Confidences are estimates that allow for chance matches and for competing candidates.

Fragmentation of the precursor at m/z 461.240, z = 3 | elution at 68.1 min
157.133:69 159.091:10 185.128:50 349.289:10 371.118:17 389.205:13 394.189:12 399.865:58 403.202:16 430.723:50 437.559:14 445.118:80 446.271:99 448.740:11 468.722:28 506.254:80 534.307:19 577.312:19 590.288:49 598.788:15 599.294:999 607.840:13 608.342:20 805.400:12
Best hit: ALWDRYMGTLR - very high
PTMs: none; Molecular formula: C62H96N18O16S; Theoretical neutral mass: 1380.6972 Da; Explained intensity: 86%; Cleavages seen: 6 of 10; Protein: Acidic fibroblast growth factor intracellular-binding protein (FIBP, O43427); Species: Homo sapiens; Residues whose order the peaks leave open: R5-Y6, G8-R11
Ions assigned: 599.294 is y9++, 446.271 is y4, 506.254 is y8++, 157.133 is a2, 399.865 is y9+++, 185.128 is b2, 590.288 is y9-H2O++, 468.722 is b7++, 577.312 is y5, 403.202 is b6++, 437.559 is y10+++, 805.400 is b6, 448.740 is y7++, 159.091 is imm. W

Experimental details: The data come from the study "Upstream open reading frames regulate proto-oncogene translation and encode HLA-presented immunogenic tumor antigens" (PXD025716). Sampled organism(s): Homo sapiens. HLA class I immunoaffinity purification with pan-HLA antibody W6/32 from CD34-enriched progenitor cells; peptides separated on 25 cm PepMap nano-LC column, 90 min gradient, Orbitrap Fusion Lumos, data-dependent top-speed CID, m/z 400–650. Sample details: material: CD34-enriched hematopoietic progenitor cells from mobilized blood; clinical group: benign (no hematological malignancy); extract: HLA class I peptides (W6/32 immunoaffinity); method: nano-LC-MS/MS, Orbitrap Fusion Lumos, CID, positive. No protease was added before measurement. The data were collected using CID fragmentation.